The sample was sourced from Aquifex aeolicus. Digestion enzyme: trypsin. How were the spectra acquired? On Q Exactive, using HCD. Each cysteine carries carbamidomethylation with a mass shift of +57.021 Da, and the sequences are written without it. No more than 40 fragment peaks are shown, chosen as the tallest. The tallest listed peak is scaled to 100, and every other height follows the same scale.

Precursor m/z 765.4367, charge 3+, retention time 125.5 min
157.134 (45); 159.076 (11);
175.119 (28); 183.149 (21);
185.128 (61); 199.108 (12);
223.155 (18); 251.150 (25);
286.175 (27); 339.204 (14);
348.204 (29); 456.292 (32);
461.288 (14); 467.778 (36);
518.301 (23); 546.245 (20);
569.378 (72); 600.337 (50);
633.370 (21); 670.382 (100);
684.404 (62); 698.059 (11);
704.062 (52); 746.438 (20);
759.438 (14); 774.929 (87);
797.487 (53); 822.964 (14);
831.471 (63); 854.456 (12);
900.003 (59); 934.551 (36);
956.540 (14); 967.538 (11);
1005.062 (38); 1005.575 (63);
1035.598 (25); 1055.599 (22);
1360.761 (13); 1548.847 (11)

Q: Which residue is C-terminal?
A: Arginine, symbol R.

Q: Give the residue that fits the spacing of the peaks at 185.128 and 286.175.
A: The difference is 101.047, which corresponds to threonine (T), residue mass 101.048.

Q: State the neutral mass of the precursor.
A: 2293.288 Da, where the mass equals 3 times (m/z − 1.00728).

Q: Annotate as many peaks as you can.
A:
y1: 175.119
y4: 456.292
y5: 569.378
y6: 684.404
y7: 797.487
y8: 934.551
y8^2: 467.778
y9: 1035.598
y9^2: 518.301
y15: 1548.847
y15^2: 774.929
y16^2: 831.471
y17^2: 900.003
y18^2: 956.540
y19^2: 1005.062
y19^3: 670.382
y20^2: 1055.599
y20^3: 704.062
b2: 185.128
b3: 286.175
b6: 633.370
b14: 1360.761
y16-NH3^2: 822.964
b17-H2O^2: 854.456
a2: 157.134
precursor-H2O^3: 759.438
internal GT: 159.076
internal TP: 199.108
internal LH-CO: 223.155
internal LH: 251.150
internal PLH: 348.204
internal PLHI: 461.288

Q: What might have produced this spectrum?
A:
  AITPLHIGTGQGLTHIDLPIAR | high